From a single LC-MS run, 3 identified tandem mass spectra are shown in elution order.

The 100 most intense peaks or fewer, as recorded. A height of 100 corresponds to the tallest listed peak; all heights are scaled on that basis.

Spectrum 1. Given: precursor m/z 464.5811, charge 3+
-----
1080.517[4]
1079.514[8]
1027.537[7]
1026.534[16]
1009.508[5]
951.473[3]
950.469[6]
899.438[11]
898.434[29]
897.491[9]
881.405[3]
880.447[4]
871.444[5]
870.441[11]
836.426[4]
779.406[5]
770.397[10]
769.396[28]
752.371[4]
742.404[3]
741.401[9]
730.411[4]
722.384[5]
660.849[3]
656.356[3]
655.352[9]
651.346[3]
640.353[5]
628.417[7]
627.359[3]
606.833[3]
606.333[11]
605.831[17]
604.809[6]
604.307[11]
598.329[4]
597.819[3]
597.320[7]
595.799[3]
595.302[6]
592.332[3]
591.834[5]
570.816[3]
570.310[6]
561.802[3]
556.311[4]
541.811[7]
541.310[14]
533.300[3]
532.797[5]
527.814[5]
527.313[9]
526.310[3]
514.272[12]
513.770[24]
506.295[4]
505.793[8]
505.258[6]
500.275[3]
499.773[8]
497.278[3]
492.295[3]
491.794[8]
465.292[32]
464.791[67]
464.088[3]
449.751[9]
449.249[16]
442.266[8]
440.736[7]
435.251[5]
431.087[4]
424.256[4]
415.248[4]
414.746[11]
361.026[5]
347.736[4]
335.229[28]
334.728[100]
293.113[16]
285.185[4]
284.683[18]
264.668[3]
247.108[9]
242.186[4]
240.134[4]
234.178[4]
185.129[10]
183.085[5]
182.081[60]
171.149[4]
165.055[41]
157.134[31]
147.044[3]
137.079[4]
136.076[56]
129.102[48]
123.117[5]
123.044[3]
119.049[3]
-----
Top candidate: ALKENGGARLAEY
Confidence: 99%
Elemental formula: C60H98N18O20
Backbone bonds with an ion: 12 of 12
Peaks accounted for:
y1 +Y 182.081
y5 651.346
y6 +A 722.384
y7 +G 779.406
y8 +G 836.426
y9 +N 950.469
y10 +E 1079.514
y11^2 +K 604.307
y12^2 +L 660.849
b2 +AL 185.129
b4 +KE 442.266
b5 +N 556.311
b9 897.491
b9^2 449.249
b10^2 +L 505.793
b11^2 +A 541.310
b12^2 +E 605.831
y2-H2O 293.113
y11-H2O^2 595.302
b4-H2O 424.256
b9-NH3^2 440.736
b10-NH3^2 497.278
b11-NH3^2 532.797
b12-NH3^2 597.320
a2 157.134
internal-LK 242.186
imm Y 136.076
imm Y+i 137.079
y1+i 183.085
b9^2+i 449.751
b10^2+i 506.295
b11-NH3^2+i 533.300
b11^2+i 541.811
y11-H2O^2+i 595.799
b12-NH3^2+i 597.819
y11^2+i 604.809
b12^2+i 606.333
b12^2+2i 606.833
y9+i 951.473
y10+i 1080.517

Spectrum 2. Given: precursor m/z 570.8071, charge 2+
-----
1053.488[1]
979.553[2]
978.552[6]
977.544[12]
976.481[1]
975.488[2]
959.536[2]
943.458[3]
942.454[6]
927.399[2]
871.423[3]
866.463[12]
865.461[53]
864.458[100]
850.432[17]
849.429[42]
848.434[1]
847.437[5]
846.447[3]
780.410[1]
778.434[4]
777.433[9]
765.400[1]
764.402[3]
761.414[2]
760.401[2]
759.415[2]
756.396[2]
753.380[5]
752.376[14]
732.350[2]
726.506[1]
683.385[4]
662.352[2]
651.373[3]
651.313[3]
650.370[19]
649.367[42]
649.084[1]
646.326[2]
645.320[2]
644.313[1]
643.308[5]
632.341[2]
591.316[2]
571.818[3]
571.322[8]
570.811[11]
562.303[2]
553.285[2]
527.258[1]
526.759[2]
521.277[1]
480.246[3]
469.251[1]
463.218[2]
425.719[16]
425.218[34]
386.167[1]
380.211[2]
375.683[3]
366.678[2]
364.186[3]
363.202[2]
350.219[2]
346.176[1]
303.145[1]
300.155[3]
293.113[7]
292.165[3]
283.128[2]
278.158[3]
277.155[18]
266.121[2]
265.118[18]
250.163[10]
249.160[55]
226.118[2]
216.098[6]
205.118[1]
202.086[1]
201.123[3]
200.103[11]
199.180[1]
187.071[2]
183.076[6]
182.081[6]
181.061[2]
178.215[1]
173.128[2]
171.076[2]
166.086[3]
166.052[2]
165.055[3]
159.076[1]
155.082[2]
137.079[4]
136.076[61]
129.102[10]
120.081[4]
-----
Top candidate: YLSQPRLTY
Confidence: 99%
Elemental formula: C53H81N13O15
Backbone bonds with an ion: 6 of 8
Peaks accounted for:
y1 +Y 182.081
y2 +T 283.128
y5 +PRL 649.367
y6 +Q 777.433
y7 +S 864.458
y8 +L 977.544
b2 +YL 277.155
b3 +S 364.186
b8 959.536
y2-H2O 265.118
y5-NH3 632.341
y6-H2O 759.415
y6-NH3 760.401
y6-H2O^2 380.211
y7-H2O 846.447
y7-NH3 847.437
b3-H2O 346.176
a2 249.160
internal-LS-CO 173.128
internal-LS 201.123
internal-SQ 216.098
internal-QP 226.118
internal-SQPR 469.251
imm Y 136.076
imm Y+i 137.079
a2+i 250.163
y2-H2O+i 266.121
b2+i 278.158
y5+i 650.370
y5+2i 651.373
y6+i 778.434
y7-NH3+i 848.434
y7+i 865.461
y7+2i 866.463
y8+i 978.552
y8+2i 979.553

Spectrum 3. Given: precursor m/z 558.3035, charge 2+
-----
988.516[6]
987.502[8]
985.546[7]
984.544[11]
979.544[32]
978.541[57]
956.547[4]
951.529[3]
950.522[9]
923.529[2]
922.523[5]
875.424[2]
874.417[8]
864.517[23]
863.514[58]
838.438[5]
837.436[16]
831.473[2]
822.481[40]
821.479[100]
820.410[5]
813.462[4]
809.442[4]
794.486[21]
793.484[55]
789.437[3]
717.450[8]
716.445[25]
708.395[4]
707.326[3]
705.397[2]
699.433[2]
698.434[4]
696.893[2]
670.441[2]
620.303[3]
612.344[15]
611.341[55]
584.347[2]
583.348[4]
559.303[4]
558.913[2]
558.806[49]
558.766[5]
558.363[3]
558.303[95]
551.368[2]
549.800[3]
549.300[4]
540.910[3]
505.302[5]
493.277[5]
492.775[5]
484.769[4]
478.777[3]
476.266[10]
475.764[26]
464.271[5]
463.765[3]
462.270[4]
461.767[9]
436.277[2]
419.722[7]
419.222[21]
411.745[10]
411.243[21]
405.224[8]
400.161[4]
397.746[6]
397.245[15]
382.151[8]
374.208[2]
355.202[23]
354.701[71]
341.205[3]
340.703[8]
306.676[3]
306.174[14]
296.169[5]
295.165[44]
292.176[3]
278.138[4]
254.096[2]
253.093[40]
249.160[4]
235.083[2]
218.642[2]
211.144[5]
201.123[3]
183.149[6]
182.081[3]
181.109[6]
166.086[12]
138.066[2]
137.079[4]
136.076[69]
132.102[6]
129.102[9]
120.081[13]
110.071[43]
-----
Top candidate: HDFPRALIF
Confidence: 99%
Elemental formula: C54H78N14O12
Backbone bonds with an ion: 5 of 8
Peaks accounted for:
y1 +F 166.086
y6 716.445
y7 +F 863.514
y8 +D 978.541
b2 +HD 253.093
b3 +F 400.161
b7 837.436
b7^2 419.222
b8 +I 950.522
b8^2 475.764
b2-H2O 235.083
b3-H2O 382.151
b6-NH3 707.326
b7-NH3 820.410
a7 809.442
a8 922.523
precursor-H2O^2 549.300
precursor^2 558.303
internal-PRALI 551.368
imm H 110.071
imm F 120.081
b2+i 254.096
b7^2+i 419.722
b8^2+i 476.266
precursor-H2O^2+i 549.800
precursor^2+i 558.806
precursor^2+2i 559.303
y6+i 717.450
b7+i 838.438
y7+i 864.517
a8+i 923.529
b8+i 951.529
y8+i 979.544
Likely interfering peptide: HRAVFPIYL (2+, m/z 558.32): y1 132.102, y2 295.165, b4 464.271, y4 505.302, b5 611.341, b6 708.395, b7 821.479, y7 822.481, b8 984.544

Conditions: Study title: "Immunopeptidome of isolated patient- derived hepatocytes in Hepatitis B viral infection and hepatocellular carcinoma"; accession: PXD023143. The analysed material came from Homo sapiens. The sample: extract: HLA-I bound peptides (immunoprecipitation). A protease was not used on the sample before the peptides were measured. Instrument: Orbitrap Fusion Lumos (fragmentation by HCD).